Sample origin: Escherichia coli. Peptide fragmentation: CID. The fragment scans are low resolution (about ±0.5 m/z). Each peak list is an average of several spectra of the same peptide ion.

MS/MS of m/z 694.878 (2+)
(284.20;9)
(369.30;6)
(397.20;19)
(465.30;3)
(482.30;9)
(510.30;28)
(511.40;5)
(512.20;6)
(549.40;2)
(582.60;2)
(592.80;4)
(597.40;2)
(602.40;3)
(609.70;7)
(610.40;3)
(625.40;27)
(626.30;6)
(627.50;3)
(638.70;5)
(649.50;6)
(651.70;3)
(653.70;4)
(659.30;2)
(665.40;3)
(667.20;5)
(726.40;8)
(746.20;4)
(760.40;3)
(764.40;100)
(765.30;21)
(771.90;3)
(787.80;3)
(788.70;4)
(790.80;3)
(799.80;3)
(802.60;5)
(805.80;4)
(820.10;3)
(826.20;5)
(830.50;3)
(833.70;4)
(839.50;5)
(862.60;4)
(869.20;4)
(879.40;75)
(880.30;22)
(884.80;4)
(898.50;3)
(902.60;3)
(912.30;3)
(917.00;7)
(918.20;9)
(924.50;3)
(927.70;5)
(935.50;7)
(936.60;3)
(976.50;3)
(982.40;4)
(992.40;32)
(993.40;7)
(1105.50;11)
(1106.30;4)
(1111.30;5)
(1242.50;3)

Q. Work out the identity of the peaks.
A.
284.20,b3
369.30,a4
397.20,b4
482.30,a5
510.30,b5
511.40,b5 iso1
625.40,b6
626.30,b6 iso1
667.20,y5
764.40,y6
765.30,y6 iso1
879.40,y7
880.30,y7 iso1
982.40,b9
992.40,y8
993.40,y8 iso1
1105.50,y9
1106.30,y9 iso1
1242.50,b11

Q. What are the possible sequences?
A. GLILIDPPYEMK
P(correct): 99%

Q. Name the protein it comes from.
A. Ribosomal RNA large subunit methyltransferase J (rlmJ, P37634), residues 159 to 170.

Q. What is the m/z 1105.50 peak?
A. Peak m/z 1105.50 -> y9: the last 9 residues (LIDPPYEMK), charge 1+.